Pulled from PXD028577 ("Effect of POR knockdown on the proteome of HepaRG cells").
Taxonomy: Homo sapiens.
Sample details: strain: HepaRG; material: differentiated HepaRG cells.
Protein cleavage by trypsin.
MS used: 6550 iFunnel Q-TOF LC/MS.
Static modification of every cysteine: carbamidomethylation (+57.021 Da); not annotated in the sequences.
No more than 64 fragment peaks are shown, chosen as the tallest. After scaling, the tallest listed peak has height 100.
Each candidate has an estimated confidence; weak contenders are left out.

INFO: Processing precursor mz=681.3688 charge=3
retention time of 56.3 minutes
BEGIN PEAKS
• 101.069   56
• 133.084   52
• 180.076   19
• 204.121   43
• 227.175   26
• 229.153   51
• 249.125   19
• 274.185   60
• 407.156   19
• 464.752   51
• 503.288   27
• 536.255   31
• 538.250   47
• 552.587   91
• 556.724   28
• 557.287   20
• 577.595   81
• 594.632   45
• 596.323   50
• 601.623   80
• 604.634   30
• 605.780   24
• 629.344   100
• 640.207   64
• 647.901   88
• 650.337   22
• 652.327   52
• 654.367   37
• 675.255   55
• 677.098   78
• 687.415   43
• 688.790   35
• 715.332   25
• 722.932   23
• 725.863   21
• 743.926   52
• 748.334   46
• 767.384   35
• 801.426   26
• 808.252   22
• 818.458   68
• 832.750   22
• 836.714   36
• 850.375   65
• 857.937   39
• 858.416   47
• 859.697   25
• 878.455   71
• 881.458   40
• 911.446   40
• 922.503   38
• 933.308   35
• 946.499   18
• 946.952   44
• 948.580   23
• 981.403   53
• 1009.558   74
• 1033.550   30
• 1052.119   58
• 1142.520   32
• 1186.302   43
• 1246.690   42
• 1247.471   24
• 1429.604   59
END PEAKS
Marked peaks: {"b(9)+": 1009.56, "b(8)-H2O+": 878.46, "y(6)+": 818.46, "y(2)+": 274.19, "y(12)++": 743.93, "y(7)-H2O++": 464.75, "b(5)-H2O+": 538.25, "y(5)+": 687.42, "y(8)+": 1033.55, "y(6)-NH3+": 801.43}
Ranking:
- EPESILQVLSQMEK[+43.0058]IVR (confidence 0.40)
Measured neutral mass: 2041.085 Da